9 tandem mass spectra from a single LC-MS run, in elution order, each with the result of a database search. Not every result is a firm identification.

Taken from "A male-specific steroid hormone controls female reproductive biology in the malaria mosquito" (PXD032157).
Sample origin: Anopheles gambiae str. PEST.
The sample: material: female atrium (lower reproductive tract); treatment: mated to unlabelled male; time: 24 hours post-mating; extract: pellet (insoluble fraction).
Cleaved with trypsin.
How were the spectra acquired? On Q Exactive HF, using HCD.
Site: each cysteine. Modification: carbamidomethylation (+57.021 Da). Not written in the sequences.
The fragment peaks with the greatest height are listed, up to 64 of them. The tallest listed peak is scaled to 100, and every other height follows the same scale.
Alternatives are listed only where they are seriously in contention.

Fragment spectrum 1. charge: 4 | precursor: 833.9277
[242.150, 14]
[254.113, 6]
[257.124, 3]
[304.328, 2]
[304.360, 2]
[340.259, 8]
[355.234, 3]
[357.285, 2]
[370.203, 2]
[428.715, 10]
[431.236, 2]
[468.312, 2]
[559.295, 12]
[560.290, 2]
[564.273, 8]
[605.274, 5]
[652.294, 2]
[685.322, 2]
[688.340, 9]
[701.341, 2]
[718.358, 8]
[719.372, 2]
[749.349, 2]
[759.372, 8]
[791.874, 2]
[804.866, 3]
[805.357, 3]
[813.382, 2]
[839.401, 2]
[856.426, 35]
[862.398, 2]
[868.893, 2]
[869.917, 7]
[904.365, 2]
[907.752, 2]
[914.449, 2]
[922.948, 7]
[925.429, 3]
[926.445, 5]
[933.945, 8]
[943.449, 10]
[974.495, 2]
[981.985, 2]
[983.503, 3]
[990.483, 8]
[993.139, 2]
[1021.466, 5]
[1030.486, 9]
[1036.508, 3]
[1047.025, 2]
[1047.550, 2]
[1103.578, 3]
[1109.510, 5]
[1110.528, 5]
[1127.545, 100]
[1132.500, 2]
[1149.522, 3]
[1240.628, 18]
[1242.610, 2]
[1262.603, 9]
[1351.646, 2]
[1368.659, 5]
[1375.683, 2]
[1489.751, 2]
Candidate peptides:
#1 ILLQQQLNEHRDPQNHQLPSSPAEQQQR 90%
Chemical formula: C140H226N48O47
Error: +1.4 ppm
Protein's organism: Anopheles gambiae
Residues the ladder does not order: Q5-D12, P13-Q17, Q26-R28
Peak assignments: 431.236 (y3); 559.295 (y4); 688.340 (y5); 759.372 (y6); 856.426 (y7); 428.715 (y7^2); 943.449 (y8); 1030.486 (y9); 1127.545 (y10); 564.273 (y10^2); 1240.628 (y11); 922.948 (y16^2); 340.259 (b3); 468.312 (b4); 1047.025 (b17^2); 1103.578 (b18^2); 839.401 (y7-NH3); 926.445 (y8-NH3); 1110.528 (y10-NH3); 1351.646 (y12-NH3); 914.449 (y16-NH3^2); 974.495 (b16-NH3^2); 242.150 (internal LQ); 257.124 (internal QQ); 355.234 (internal LLQ); 605.274 (internal PQNHQ); 718.358 (internal PQNHQL)

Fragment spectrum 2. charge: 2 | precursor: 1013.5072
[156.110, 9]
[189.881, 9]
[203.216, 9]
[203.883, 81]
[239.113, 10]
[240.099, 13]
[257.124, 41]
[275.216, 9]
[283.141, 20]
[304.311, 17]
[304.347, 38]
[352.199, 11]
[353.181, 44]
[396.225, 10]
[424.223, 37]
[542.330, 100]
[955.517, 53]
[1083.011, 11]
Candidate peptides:
#1 QQLAQQMENPSQTPGQIK 60%
Peak assignments: 542.330 (y5); 955.517 (y9); 257.124 (b2); 239.113 (b2-H2O); 240.099 (b2-NH3); 352.199 (b3-H2O); 353.181 (b3-NH3); 424.223 (b4-NH3); 283.141 (internal PGQ); 396.225 (internal PGQI)

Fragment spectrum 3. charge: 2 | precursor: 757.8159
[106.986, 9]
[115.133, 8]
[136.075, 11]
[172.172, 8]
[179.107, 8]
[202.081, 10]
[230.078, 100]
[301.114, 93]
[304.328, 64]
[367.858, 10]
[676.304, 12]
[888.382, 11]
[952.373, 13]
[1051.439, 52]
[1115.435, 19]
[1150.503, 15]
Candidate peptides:
#1 NDAVYM(+15.99)EDEAWR 90%
Chemical formula: C64H91N17O24S
Error: +1.9 ppm
Residues the ladder does not order: N1-D2, M6-E7, D8-R12
Peak assignments: 676.304 (y5); 952.373 (y7); 1115.435 (y8); 230.078 (b2); 301.114 (b3); 888.382 (y7-CH4SO); 1051.439 (y8-CH4SO); 202.081 (a2); 136.075 (immonium Y)

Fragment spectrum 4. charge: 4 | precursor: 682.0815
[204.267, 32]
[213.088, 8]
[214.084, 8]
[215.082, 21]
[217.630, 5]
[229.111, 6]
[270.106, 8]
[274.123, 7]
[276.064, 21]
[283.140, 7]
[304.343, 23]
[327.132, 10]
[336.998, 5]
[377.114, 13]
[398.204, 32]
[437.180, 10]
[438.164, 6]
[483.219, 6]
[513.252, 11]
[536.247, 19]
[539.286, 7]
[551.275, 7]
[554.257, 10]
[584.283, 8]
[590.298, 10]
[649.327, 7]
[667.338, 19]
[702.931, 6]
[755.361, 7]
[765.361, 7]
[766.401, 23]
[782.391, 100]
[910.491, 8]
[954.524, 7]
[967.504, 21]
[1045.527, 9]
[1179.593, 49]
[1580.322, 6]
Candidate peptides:
#1 AGPNDVIVLCDTYQPDGKPTASNHR 90%
Chemical formula: C115H181N35O40S
Error: +1.6 ppm
Protein's organism: Anopheles gambiae
Residues the ladder does not order: A1-V6, L9-Q14, P15-D16, P19-T20, S22-R25
Peak assignments: 513.252 (y4); 584.283 (y5); 782.391 (y7); 910.491 (y8); 967.504 (y9); 1179.593 (y11); 590.298 (y11^2); 554.257 (b6); 667.338 (b7); 766.401 (b8); 765.361 (y7-NH3); 437.180 (b5-H2O); 438.164 (b5-NH3); 536.247 (b6-H2O); 649.327 (b7-H2O); 213.088 (internal PD); 270.106 (internal PDG); 274.123 (internal LC); 276.064 (internal CD); 327.132 (internal PND); 377.114 (internal CDT); 398.204 (internal PDGK); 539.286 (internal PNDVI)

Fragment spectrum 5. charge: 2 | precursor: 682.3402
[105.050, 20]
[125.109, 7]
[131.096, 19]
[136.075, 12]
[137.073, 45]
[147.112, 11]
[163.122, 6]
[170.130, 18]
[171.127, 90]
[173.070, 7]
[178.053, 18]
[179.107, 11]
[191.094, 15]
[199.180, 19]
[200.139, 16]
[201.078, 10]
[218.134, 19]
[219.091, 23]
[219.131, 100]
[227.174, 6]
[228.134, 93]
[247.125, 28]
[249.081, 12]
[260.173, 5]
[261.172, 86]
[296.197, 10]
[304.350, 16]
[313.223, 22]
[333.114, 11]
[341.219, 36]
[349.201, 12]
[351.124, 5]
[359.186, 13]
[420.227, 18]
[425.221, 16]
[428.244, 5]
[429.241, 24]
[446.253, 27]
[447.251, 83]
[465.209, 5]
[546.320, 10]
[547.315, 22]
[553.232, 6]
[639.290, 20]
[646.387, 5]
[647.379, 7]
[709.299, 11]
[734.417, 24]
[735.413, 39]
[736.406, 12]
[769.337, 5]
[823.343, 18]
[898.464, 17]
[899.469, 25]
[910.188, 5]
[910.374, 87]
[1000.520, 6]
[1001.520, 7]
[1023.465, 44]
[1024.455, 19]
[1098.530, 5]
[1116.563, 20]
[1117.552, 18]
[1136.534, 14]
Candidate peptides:
#1 GGILISNCECLK 99%
Chemical formula: C56H98N16O19S2
Error: +1.7 ppm
Residues the ladder does not order: G1-I3, C8-E9, C10-L11
Peak assignments: 147.112 (y1); 420.227 (y3); 709.299 (y5); 823.343 (y6); 910.374 (y7); 1023.465 (y8); 1136.534 (y9); 228.134 (b3); 341.219 (b4); 200.139 (a3); 313.223 (a4)

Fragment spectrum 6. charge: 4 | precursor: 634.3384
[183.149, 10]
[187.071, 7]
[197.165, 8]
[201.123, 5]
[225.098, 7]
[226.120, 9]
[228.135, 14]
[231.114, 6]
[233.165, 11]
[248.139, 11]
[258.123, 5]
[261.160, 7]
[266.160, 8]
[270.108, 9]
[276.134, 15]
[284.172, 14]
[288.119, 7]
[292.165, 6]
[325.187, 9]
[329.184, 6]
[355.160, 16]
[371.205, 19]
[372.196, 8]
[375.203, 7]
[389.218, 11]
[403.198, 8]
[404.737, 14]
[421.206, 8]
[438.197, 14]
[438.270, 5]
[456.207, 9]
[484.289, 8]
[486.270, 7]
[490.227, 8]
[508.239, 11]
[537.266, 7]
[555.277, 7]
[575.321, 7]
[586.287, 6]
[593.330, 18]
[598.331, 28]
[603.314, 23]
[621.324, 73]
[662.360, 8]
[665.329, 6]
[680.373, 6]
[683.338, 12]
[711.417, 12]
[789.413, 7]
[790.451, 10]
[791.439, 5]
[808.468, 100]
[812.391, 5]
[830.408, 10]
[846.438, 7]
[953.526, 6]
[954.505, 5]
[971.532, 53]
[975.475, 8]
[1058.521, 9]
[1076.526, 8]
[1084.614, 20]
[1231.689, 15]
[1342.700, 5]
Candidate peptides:
#1 KYESIPAGETVQFIYPINLSHK 99%
Chemical formula: C118H180N28O34
Error: +1.1 ppm
Protein's organism: Anopheles gambiae
Residues the ladder does not order: K1-Y2, P6-A7, H21-K22
Peak assignments: 284.172 (y2); 371.205 (y3); 484.289 (y4); 598.331 (y5); 711.417 (y6); 808.468 (y7); 404.737 (y7^2); 971.532 (y8); 486.270 (y8^2); 1084.614 (y9); 1231.689 (y10); 680.373 (y11^2); 292.165 (b2); 421.206 (b3); 508.239 (b4); 621.324 (b5); 789.413 (b7); 846.438 (b8); 975.475 (b9); 1076.526 (b10); 266.160 (y2-H2O); 790.451 (y7-H2O); 791.439 (y7-NH3); 953.526 (y8-H2O); 954.505 (y8-NH3); 1342.700 (y11-NH3); 403.198 (b3-H2O); 490.227 (b4-H2O); 603.314 (b5-H2O); 1058.521 (b10-H2O); 593.330 (a5); 187.071 (internal GE); 201.123 (internal SI); 225.098 (internal SH); 226.120 (internal PAG); 228.135 (internal VQ); 233.165 (internal FI-CO); 248.139 (internal QF-CO); 261.160 (internal FI); 270.108 (internal GET-H2O); 276.134 (internal QF); 288.119 (internal GET); 325.187 (internal PIN); 329.184 (internal TVQ); 355.160 (internal PAGE); 375.203 (internal VQF); 389.218 (internal QFI); 438.270 (internal PINL); 456.207 (internal PAGET); 555.277 (internal PAGETV); 662.360 (internal PINLSH)

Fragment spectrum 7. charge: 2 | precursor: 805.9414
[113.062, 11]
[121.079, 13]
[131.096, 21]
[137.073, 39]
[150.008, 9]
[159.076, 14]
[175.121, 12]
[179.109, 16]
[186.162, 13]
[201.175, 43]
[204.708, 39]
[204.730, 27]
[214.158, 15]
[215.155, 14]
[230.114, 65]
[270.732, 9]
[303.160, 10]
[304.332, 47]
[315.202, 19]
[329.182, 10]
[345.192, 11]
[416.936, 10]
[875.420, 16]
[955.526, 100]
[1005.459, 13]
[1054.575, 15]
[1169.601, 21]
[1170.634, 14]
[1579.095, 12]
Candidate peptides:
#1 TGAIVDVPVGDEILGR 90%
Chemical formula: C70H119N19O24
Error: +0.4 ppm
Protein's organism: Anopheles gambiae
Residues the ladder does not order: T1-G2, I4-V5, P8-G15
Peak assignments: 175.121 (y1); 955.526 (y9); 1054.575 (y10); 1169.601 (y11); 159.076 (b2); 230.114 (b3)

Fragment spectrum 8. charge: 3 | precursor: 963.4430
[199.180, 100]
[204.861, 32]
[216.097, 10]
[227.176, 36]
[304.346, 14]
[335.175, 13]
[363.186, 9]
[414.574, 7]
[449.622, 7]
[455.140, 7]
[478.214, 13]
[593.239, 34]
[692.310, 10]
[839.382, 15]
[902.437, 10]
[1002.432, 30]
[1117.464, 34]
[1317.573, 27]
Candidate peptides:
#1 IITNFESAGDHDASLSIDYFVDDSEK 90%
Chemical formula: C126H186N30O48
Error: +1.2 ppm
Protein's organism: Anopheles gambiae
Residues the ladder does not order: T3-L15, S16-I17, S24-K26
Peak assignments: 363.186 (y3); 478.214 (y4); 593.239 (y5); 692.310 (y6); 839.382 (y7); 1002.432 (y8); 1117.464 (y9); 1317.573 (y11); 227.176 (b2); 199.180 (a2); 216.097 (internal TN)

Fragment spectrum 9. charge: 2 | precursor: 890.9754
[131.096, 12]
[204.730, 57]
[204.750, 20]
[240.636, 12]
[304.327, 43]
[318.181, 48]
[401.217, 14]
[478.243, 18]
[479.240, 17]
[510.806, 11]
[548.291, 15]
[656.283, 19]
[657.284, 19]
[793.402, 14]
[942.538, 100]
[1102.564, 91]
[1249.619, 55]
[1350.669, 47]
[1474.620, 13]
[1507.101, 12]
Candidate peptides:
#1 LGFLTFCPTNLGTAIR 90%
Chemical formula: C81H129N21O22S
Error: +1.2 ppm
Protein's organism: Anopheles gambiae
Residues the ladder does not order: L1-F3, P8-R16
Peak assignments: 942.538 (y9); 1102.564 (y10); 1249.619 (y11); 1350.669 (y12); 318.181 (b3)